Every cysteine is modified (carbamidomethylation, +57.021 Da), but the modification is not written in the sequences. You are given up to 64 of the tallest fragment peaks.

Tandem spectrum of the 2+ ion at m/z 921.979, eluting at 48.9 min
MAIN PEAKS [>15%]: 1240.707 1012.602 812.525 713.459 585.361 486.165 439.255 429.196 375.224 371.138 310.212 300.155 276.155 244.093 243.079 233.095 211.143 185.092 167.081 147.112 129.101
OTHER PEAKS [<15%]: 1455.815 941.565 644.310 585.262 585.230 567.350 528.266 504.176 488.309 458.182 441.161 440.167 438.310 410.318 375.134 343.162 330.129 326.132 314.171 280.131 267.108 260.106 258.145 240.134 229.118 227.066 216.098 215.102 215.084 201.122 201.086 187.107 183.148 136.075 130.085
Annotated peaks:
* 147.112 = y1
* 276.155 = y2
* 375.224 = y3
* 488.309 = y4
* 585.361 = y5
* 713.459 = y6
* 812.525 = y7
* 941.565 = y8
* 1012.602 = y9
* 1240.707 = y11
* 504.176 = b4
* 129.101 = y1-18
* 130.085 = y1-17
* 258.145 = y2-18
* 567.350 = y5-18
* 243.079 = b2-18
* 371.138 = b3-18
* 486.165 = b4-18
* 585.230 = b5-18
* 233.095 = a2
* 183.148 = int(PL-28)
* 187.107 = int(DV-28)
* 201.086 = int(AE)
* 201.122 = int(DL-28)
* 211.143 = int(PL)
* 215.102 = int(DV)
* 216.098 = int(QD-28)
* 229.118 = int(DL)
* 244.093 = int(QD)
* 260.106 = int(MQ)
* 300.155 = int(DLA)
* 310.212 = int(PLV)
* 314.171 = int(LAE)
* 330.129 = int(DVD)
* 343.162 = int(QDV)
* 375.134 = int(MQD)
* 429.196 = int(DLAE)
* 438.310 = int(VKPL)
* 439.255 = int(PLVE)
Best hit: EMQDVDLAEVKPLVEK
Certainty: very strong, 99%
Formula: C80H135N19O28S
Matched intensity: 83%
Bond coverage: 11 of 15
From protein: Protein NDRG1 (NDRG1, Q92597)
Position in protein: 4-19
Protein's organism: Homo sapiens
Observed mass: 1841.943 Da

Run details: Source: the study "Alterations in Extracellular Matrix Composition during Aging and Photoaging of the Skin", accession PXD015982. The material is from Homo sapiens. The study examines how intrinsic aging and photoaging change the proteomic composition of the human dermal extracellular matrix. Skin from six donors in two groups (likely young and aged) was sampled at the hip, the inner arm (sun-protected) and the forearm (sun-exposed). Each sample was split into sequential cellular, soluble ECM and insoluble ECM fractions, which were analysed separately. Sample conditions: material: skin, forearm (sun-exposed); extract: cellular fraction (NaCl/CHAPS). Digestion was done with trypsin. The spectra were recorded on LTQ Orbitrap Velos.